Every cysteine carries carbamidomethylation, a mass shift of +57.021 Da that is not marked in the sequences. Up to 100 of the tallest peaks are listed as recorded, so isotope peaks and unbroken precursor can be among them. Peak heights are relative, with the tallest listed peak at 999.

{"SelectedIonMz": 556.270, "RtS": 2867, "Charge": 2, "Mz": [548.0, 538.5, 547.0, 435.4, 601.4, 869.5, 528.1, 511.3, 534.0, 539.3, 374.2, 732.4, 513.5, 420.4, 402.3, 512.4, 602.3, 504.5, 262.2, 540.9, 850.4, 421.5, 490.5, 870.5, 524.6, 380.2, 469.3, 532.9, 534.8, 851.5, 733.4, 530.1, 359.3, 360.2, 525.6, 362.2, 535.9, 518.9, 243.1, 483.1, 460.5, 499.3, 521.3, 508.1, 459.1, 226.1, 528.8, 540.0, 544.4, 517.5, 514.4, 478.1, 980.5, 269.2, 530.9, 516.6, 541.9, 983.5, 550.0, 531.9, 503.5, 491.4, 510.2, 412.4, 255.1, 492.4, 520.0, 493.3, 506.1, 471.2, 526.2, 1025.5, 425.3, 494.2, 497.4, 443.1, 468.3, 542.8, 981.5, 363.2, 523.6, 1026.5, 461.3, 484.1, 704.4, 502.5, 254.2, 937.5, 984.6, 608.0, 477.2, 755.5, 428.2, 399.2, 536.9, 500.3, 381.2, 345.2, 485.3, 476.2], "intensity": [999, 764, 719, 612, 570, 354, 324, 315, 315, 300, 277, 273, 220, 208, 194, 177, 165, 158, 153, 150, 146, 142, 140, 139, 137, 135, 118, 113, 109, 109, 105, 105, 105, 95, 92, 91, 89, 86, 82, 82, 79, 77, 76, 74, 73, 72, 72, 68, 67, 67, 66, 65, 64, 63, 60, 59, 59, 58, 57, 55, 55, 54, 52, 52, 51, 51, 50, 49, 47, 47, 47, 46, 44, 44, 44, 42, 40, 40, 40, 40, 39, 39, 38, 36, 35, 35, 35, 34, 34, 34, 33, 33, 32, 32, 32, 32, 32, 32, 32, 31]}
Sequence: NQHMPLESR
Estimated probability: 0.99
Runners-up: n/a
Mods: none | Elemental formula: C45H74N16O15S | Theoretical neutral mass: 1110.5240 Da | Intensity explained: 37% | Bond coverage: 5 of 8 | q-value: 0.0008 | Precursor neutral mass: 1110.525 Da
Annotated peaks: 547.0 = prec-H2O++ | 435.4 = y7++ | 601.4 = y5+ | 869.5 = y7+ | 511.3 = b4+ | 374.2 = y3-NH3+ | 732.4 = y6+ | 602.3 = y5+ isotope | 262.2 = y2+ | 850.4 = b7+ | 870.5 = y7+ isotope | 380.2 = b3+ | 469.3 = b8++ | 733.4 = y6+ isotope | 362.2 = b3-H2O+ | 243.1 = b2+ | 226.1 = b2-NH3+ | 980.5 = y8-NH3+ | 981.5 = y8-NH3+ isotope | 704.4 = b6-NH3+ | 937.5 = b8+ | 381.2 = b3+ isotope

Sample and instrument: The sample: run type: standard; material: synthetic tryptic peptide pool. Spectra were acquired by CID fragmentation; the instrument was Orbitrap Fusion ETD. Fragments were measured at unit resolution, so match them within 0.5 m/z. Origin: chemical peptide synthesis.